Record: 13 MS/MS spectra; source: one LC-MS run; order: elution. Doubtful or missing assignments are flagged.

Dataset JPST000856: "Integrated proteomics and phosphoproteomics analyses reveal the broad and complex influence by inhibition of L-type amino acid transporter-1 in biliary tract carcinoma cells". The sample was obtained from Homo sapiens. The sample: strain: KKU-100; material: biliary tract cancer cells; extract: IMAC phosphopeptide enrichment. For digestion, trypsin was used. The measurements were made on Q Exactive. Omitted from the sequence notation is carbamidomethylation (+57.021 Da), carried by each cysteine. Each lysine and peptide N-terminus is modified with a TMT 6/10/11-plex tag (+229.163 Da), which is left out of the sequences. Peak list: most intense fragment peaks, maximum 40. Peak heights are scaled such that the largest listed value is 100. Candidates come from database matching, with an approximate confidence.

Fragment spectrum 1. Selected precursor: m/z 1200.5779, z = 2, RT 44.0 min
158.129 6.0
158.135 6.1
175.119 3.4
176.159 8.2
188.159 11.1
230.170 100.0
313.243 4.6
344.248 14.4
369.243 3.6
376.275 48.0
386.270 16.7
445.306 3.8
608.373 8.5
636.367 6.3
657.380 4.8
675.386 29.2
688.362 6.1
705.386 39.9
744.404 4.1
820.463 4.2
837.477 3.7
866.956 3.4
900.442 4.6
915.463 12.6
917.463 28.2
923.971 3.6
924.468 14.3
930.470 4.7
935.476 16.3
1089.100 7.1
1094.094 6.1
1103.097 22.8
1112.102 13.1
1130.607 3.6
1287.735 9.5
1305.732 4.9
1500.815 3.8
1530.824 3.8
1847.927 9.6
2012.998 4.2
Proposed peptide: RSYS[+79.9663]PDGKES[+79.9663]PSDK (prob. 98%)
Assignments: cleaved tag at 230.170; y1 at 376.275; b1 at 386.270; a2 at 445.306; a3 at 608.373; b3 at 636.367; y4-H2O at 657.380; y4 at 675.386; b4-H3PO4 at 705.386; y5-H3PO4 at 744.404; b6-H3PO4 at 917.463; y8-H3PO4 at 1287.735

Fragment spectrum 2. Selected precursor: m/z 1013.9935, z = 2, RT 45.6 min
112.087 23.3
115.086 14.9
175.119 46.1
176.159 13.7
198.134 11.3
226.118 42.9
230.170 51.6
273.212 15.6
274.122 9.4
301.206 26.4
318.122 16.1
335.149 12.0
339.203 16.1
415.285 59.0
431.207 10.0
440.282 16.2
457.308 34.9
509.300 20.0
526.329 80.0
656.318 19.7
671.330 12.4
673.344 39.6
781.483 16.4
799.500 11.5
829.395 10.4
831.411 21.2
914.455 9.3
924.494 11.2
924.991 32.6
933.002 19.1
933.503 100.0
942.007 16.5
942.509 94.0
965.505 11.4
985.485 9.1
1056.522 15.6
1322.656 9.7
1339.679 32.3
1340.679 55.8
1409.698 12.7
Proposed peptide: ARS[+79.9663]PSVAAM[+15.9949]ASPQLCR (prob. 75%); else ARSPS[+79.9663]VAAM[+15.9949]ASPQLCR (prob. 10%); else ARSPSVAAM[+15.9949]AS[+79.9663]PQLCR (prob. 5%)
Assignments (top candidate): imm. R-NH3 at 112.087; y1 at 175.119; cleaved tag at 230.170; a1 at 273.212; b1 at 301.206; y2-NH3 at 318.122; y2 at 335.149; int. PQL at 339.203; y3-NH3 at 431.207; b2-NH3 at 440.282; b2 at 457.308; b3-H3PO4 at 526.329; y5-NH3 at 656.318; y5 at 673.344; y7 at 831.411; y8-CH4SO at 914.455; y9-CH4SO at 985.485; y10-CH4SO at 1056.522; y13-CH4SO at 1339.679

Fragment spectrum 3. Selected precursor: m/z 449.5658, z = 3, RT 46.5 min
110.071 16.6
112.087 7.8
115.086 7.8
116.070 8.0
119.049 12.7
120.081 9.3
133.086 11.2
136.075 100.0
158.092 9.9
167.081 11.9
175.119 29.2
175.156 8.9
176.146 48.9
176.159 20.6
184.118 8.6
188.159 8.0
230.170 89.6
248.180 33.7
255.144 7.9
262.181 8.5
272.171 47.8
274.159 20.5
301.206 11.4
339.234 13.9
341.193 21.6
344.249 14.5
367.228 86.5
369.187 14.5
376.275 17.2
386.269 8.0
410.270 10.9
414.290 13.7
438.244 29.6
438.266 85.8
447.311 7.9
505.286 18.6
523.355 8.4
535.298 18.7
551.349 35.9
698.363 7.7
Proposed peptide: HALYPPS[+79.9663]PR (prob. 99%)
Assignments: imm. H at 110.071; imm. R-NH3 at 112.087; imm. Y at 136.075; y1-NH3 at 158.092; y1 at 175.119; b1++ at 184.118; cleaved tag at 230.170; y2-NH3 at 255.144; y2 at 272.171; a1 at 339.234; y3-H3PO4 at 341.193; b1 at 367.228; a2 at 410.270; y4-H3PO4 at 438.244; b2 at 438.266; a3 at 523.355; y5-H3PO4 at 535.298; b3 at 551.349; y6-H3PO4 at 698.363

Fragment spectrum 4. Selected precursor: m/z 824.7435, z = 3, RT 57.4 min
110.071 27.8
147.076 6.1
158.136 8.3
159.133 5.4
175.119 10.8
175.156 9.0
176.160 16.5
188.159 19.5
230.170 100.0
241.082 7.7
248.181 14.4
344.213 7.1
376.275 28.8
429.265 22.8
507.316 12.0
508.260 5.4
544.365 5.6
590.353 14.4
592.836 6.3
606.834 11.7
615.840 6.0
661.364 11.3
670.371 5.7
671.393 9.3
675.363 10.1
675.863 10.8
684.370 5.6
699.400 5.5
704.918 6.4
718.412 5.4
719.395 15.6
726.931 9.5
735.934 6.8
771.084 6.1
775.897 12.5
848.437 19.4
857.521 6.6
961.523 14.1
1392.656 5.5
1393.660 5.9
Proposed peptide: NSKS[+79.9663]PEEHLEEM[+15.9949]MK (prob. 75%); else NS[+79.9663]KSPEEHLEEM[+15.9949]MK (prob. 10%)
Assignments (top candidate): imm. H at 110.071; cleaved tag at 230.170; b1 at 344.213; y1 at 376.275; b4-H3PO4++ at 429.265; y2 at 507.316; y3-CH4SO at 590.353; b7-H3PO4++ at 606.834; b8-H3PO4++ at 675.363; b8-H3PO4++ 13C at 675.863; y4-CH4SO at 719.395; y5-CH4SO at 848.437; b4-H3PO4 at 857.521; y6-CH4SO at 961.523

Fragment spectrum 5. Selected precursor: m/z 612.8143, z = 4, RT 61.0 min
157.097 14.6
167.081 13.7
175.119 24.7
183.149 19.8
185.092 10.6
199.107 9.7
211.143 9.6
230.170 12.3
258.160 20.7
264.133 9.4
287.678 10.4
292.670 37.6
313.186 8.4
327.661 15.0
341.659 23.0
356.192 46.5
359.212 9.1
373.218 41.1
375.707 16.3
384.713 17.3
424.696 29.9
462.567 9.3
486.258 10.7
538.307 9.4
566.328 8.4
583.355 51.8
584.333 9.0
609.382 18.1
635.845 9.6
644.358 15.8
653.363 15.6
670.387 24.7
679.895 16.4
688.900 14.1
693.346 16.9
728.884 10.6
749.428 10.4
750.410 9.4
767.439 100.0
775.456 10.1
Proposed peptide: ERS[+79.9663]PS[+79.9663]PLRGNVVPSPLPTR (prob. 99%)
Assignments: int. PS-CO at 157.097; int. PS-H2O at 167.081; y1 at 175.119; int. PL-CO at 183.149; int. PS at 185.092; int. PT at 199.107; int. PL at 211.143; cleaved tag at 230.170; b2++ at 258.160; b3-H3PO4++ at 292.670; int. NVV at 313.186; b3++ at 341.659; y3-NH3 at 356.192; b1 at 359.212; y3 at 373.218; y7-NH3++ at 375.707; b5-H3PO4++ at 424.696; int. PLRGN at 538.307; y5-NH3 at 566.328; y5 at 583.355; b3-H3PO4 at 584.333; y6-NH3 at 653.363; y6 at 670.387; b10-H3PO4++ at 693.346; y7-H2O at 749.428; y7-NH3 at 750.410; y7 at 767.439

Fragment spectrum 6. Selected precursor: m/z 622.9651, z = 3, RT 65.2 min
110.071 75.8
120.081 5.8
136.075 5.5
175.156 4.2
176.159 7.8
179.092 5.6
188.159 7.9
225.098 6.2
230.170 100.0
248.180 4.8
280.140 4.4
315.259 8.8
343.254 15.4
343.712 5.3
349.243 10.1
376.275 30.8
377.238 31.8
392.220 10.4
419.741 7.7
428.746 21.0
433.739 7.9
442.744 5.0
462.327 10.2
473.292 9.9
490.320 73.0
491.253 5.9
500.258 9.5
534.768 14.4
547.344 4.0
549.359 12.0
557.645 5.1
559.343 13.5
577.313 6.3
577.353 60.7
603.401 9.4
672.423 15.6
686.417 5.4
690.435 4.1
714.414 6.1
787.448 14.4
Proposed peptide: FLSHS[+79.9663]TDS[+79.9663]LNK (prob. 90%); else FLSHST[+79.9663]DS[+79.9663]LNK (prob. 5%)
Assignments (top candidate): imm. H at 110.071; imm. F at 120.081; int. SH at 225.098; cleaved tag at 230.170; a1 at 349.243; y1 at 376.275; b1 at 377.238; b5-H3PO4++ at 392.220; b6-H3PO4++ at 442.744; a2 at 462.327; y2-NH3 at 473.292; b2 at 490.320; b7-H3PO4++ at 500.258; a3 at 549.359; b3-H2O at 559.343; b3 at 577.353; y3 at 603.401; y4-H3PO4 at 672.423; a4 at 686.417; b4 at 714.414; y5-H3PO4 at 787.448

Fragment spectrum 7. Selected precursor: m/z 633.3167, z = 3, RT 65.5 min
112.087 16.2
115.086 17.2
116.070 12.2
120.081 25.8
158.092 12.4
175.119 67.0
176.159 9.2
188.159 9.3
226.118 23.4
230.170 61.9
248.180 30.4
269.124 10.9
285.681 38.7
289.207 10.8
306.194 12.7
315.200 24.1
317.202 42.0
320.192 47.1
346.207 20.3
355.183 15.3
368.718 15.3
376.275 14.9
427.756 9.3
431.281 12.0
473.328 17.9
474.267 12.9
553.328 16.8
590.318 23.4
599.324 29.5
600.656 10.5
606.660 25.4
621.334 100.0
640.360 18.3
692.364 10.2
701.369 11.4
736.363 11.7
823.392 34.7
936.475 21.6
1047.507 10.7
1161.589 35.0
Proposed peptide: SPRS[+79.9663]PQLSDFGLER (prob. 99%)
Assignments: imm. R-NH3 at 112.087; imm. F at 120.081; y1-NH3 at 158.092; y1 at 175.119; int. PQ at 226.118; cleaved tag at 230.170; b3++ at 285.681; a1 at 289.207; b1 at 317.202; b4-H3PO4++ at 320.192; b5-H3PO4++ at 368.718; y4 at 474.267; b3-NH3 at 553.328; b9-H3PO4++ at 590.318; p-H3PO4+++ at 600.656; y5 at 621.334; b11-H3PO4++ at 692.364; y6 at 736.363; y7 at 823.392; y8 at 936.475; y9-NH3 at 1047.507; y10 at 1161.589

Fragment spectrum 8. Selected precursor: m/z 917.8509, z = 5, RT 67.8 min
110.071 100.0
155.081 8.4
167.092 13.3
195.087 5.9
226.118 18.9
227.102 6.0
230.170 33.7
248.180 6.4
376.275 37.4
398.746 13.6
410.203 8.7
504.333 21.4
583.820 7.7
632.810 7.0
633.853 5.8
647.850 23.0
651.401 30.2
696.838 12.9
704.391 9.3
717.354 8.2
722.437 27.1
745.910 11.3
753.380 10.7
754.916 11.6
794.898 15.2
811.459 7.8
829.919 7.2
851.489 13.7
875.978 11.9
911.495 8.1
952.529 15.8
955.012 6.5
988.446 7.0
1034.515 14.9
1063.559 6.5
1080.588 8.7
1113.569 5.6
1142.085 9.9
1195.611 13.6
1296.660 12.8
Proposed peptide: VERLS[+79.9663]SGPEQITLEASSTEGHPGAPSPQHTDQTEAFQK (prob. 90%); else VERLSS[+79.9663]GPEQITLEASSTEGHPGAPSPQHTDQTEAFQK (prob. 10%)
Assignments (top candidate): imm. H at 110.071; int. GP at 155.081; int. GH-CO at 167.092; int. GH at 195.087; int. PQ at 226.118; int. PE at 227.102; cleaved tag at 230.170; y1 at 376.275; b5-H3PO4++ at 398.746; int. PSPQ at 410.203; y2 at 504.333; b9-H3PO4++ at 583.820; b9++ at 632.810; b10-H3PO4++ at 647.850; y3 at 651.401; b10++ at 696.838; b11-H3PO4++ at 704.391; y4 at 722.437; b11++ at 753.380; b12-H3PO4++ at 754.916; b12-H2O++ at 794.898; b13-H3PO4++ at 811.459; y12++ at 829.919; b14-H3PO4++ at 875.978; b15-H3PO4++ at 911.495; y6 at 952.529; b16-H3PO4++ at 955.012; y17++ at 1034.515; y7-NH3 at 1063.559; y7 at 1080.588; b19-H3PO4++ at 1113.569; b20-H3PO4++ at 1142.085; y8 at 1195.611; y9 at 1296.660

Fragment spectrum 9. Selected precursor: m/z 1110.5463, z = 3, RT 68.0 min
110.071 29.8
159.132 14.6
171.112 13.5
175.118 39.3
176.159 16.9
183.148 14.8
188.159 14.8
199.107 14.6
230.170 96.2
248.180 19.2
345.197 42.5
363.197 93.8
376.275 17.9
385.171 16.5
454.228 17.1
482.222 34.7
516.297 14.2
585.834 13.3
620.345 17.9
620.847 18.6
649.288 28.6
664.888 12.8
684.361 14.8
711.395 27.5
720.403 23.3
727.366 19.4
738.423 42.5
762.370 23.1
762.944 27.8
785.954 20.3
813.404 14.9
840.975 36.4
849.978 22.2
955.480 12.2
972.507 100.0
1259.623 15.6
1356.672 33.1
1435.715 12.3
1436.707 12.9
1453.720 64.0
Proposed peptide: DGRGS[+79.9663]EKS[+79.9663]VTIQPPTGEPLLGNDSTR (prob. 50%); else DGRGS[+79.9663]EKSVT[+79.9663]IQPPTGEPLLGNDSTR (prob. 45%); else DGRGSEKS[+79.9663]VT[+79.9663]IQPPTGEPLLGNDSTR (prob. 5%)
Assignments (top candidate): int. LG at 171.112; y1 at 175.118; int. PT at 199.107; cleaved tag at 230.170; b1 at 345.197; y3 at 363.197; int. PTGE at 385.171; int. PPTGE at 482.222; b7-H3PO4++ at 585.834; y6 at 649.288; b5-H3PO4 at 684.361; y14++ at 727.366; y7 at 762.370; b6-H3PO4 at 813.404; y9-NH3 at 955.480; y9 at 972.507; y12 at 1259.623; y13 at 1356.672; y14-H2O at 1435.715; y14-H2O 13C at 1436.707; y14 at 1453.720

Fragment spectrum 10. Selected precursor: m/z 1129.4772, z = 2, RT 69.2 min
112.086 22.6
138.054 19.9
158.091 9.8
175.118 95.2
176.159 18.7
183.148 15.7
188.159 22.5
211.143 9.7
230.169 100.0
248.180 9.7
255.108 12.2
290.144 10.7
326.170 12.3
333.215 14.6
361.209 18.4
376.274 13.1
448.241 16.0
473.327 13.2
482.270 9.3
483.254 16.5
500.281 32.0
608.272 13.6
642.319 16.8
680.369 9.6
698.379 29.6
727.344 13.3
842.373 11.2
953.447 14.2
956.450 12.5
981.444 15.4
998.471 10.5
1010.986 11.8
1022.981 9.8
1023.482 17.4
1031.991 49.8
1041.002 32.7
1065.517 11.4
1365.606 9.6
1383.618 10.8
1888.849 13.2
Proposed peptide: MSCFSRPS[+79.9663]MS[+79.9663]PTPLDR (prob. 70%); else MSCFSRPSMS[+79.9663]PT[+79.9663]PLDR (prob. 20%); else MSCFSRPS[+79.9663]MSPT[+79.9663]PLDR (prob. 5%)
Assignments (top candidate): imm. R-NH3 at 112.086; y1-NH3 at 158.091; y1 at 175.118; cleaved tag at 230.169; y2 at 290.144; int. PLD at 326.170; a1 at 333.215; b1 at 361.209; b2 at 448.241; y4-H2O at 482.270; y4-NH3 at 483.254; y4 at 500.281; b3 at 608.272; y6-H2O at 680.369; y6 at 698.379; b5 at 842.373; b6-NH3 at 981.444; b6 at 998.471

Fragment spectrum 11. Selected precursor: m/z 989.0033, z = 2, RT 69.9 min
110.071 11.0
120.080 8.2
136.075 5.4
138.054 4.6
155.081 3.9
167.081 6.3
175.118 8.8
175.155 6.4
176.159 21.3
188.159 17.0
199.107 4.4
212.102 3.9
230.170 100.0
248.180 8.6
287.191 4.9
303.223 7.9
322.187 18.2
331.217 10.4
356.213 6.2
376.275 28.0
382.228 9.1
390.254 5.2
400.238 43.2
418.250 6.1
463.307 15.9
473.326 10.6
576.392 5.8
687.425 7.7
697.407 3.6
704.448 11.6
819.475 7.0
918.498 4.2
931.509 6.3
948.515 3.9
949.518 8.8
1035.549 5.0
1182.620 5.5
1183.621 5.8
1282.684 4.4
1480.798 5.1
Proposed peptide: TSPT[+79.9663]VFSEDQLSK (prob. 60%); else TS[+79.9663]PTVFSEDQLSK (prob. 40%)
Assignments (top candidate): imm. F at 120.080; cleaved tag at 230.170; a1 at 303.223; b1 at 331.217; y1 at 376.275; a2 at 390.254; b2-H2O at 400.238; b2 at 418.250; y2 at 463.307; y3 at 576.392; y4-NH3 at 687.425; b5-H3PO4 at 697.407; y4 at 704.448; y5 at 819.475; b7-H3PO4 at 931.509; y6 at 948.515; y7 at 1035.549; y8 at 1182.620; y8 13C at 1183.621

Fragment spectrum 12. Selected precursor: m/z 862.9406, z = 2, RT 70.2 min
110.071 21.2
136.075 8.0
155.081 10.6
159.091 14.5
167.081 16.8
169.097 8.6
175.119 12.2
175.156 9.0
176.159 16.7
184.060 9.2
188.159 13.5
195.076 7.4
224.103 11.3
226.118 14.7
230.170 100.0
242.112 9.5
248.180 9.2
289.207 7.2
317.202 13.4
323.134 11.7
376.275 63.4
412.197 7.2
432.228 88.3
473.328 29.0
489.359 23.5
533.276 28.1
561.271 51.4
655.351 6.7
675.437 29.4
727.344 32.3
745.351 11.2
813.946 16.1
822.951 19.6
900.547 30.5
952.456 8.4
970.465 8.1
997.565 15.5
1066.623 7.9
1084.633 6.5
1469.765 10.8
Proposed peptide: SDEPS[+79.9663]PQWLK (prob. 99%)
Assignments: imm. W at 159.091; int. PQ at 226.118; cleaved tag at 230.170; a1 at 289.207; b1 at 317.202; y1 at 376.275; int. PQW at 412.197; b2 at 432.228; y2 at 489.359; a3 at 533.276; b3 at 561.271; y3 at 675.437; b5-H3PO4 at 727.344; p-H3PO4++ at 813.946; y5 at 900.547; b7-H3PO4 at 952.456; y7-H3PO4 at 1066.623

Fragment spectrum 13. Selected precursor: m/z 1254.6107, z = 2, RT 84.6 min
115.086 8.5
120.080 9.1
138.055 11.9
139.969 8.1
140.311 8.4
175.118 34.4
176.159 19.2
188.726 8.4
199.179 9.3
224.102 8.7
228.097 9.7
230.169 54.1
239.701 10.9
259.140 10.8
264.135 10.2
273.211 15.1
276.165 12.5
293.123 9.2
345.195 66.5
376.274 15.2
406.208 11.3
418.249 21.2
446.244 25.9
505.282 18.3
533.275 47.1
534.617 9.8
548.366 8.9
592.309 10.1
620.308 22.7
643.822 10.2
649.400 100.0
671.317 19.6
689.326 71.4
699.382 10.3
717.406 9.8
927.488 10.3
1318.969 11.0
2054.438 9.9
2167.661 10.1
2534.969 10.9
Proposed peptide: DTSSS[+79.9663]PTTGSTVQSVDLIFTR (prob. 65%); else DTSSSPTTGSTVQS[+79.9663]VDLIFTR (prob. 5%)
Assignments (top candidate): imm. F at 120.080; y1 at 175.118; cleaved tag at 230.169; y2-NH3 at 259.140; y2 at 276.165; b1 at 345.195; y3-NH3 at 406.208; a2 at 418.249; b2 at 446.244; a3 at 505.282; b3 at 533.275; a4 at 592.309; b4 at 620.308; y5 at 649.400; b5-H3PO4 at 689.326